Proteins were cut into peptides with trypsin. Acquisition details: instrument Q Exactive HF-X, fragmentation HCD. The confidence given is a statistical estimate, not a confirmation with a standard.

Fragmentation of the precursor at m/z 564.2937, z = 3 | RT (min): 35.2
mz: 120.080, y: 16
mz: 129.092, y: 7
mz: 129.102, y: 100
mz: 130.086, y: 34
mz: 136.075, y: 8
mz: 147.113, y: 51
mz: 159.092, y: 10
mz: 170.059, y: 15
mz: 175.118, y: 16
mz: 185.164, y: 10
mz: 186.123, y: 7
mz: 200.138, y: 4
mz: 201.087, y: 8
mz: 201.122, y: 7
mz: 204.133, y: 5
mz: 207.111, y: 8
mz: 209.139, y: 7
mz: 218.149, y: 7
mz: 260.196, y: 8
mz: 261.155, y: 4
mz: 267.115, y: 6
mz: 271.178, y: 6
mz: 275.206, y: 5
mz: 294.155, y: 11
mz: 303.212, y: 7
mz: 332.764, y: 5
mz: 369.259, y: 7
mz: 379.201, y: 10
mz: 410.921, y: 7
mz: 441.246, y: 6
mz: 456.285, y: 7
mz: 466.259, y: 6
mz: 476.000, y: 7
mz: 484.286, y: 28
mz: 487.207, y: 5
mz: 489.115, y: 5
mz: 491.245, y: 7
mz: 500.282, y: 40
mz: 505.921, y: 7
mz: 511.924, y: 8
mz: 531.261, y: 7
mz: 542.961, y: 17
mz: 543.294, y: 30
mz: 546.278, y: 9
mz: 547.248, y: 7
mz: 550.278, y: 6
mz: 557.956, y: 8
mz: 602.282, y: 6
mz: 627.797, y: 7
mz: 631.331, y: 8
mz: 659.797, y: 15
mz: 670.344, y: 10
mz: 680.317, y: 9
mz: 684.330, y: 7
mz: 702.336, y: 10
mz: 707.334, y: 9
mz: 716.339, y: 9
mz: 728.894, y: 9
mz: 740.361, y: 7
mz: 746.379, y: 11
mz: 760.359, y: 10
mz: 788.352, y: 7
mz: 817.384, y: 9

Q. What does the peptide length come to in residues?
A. It contains 14 residues.

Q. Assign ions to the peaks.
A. y1 +K = 147.113, y2 +I = 260.196, y8^2 = 466.259, b3 +RVL = 369.259, b4 +D = 484.286, b6 +M[+15.9949]E = 760.359, b7 +G = 817.384, b11^2 = 659.797, b12^2 +L = 716.339, y1-18 = 129.102, y1-17 = 130.086, b2-17^2 = 120.080, b12-18^2 = 707.334, precursor-64^3 = 542.961, precursor-64^3 13C = 543.294

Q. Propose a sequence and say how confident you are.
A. RVLDM[+15.9949]EGKDEELIK (0.99)